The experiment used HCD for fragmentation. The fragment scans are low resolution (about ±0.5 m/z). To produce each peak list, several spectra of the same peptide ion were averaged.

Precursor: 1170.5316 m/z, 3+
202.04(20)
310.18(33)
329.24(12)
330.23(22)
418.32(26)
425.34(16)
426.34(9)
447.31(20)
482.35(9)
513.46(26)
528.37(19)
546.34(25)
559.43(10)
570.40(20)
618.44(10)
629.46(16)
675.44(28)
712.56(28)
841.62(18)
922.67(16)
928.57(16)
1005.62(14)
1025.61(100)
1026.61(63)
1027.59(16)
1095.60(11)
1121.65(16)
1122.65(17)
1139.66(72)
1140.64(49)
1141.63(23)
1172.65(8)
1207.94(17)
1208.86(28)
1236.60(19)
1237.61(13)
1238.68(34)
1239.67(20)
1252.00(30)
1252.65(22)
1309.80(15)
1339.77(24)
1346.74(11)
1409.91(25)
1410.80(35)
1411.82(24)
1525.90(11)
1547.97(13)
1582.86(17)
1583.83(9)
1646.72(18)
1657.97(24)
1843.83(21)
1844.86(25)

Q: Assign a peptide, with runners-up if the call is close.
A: AM(+15.99)PTEFAEDSPFDLVSSSGDATVNPSEWTIHR
Match probability: 99%

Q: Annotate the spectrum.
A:
y3 425.34
y8^2 513.46
b5-H2O 528.37
b5 546.34
y9^2 570.40
b6-H2O 675.44
y5 712.56
y6 841.62
y17^2 922.67
y7 928.57
y8 1025.61
y8+i 1026.61
b10 1095.60
y9-H2O 1121.65
y9-NH3 1122.65
y9 1139.66
y9+i 1140.64
y10 1238.68
y10+i 1239.67
y23^2 1252.00
y11 1339.77
y12 1410.80
y12+i 1411.82
y13 1525.90
y14 1582.86
y14+i 1583.83
y30^2 1646.72
y17 1843.83
y17+i 1844.86

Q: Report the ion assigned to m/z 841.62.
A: That peak, m/z 841.62, is y6: the last 6 residues (EWTIHR), charge 1+.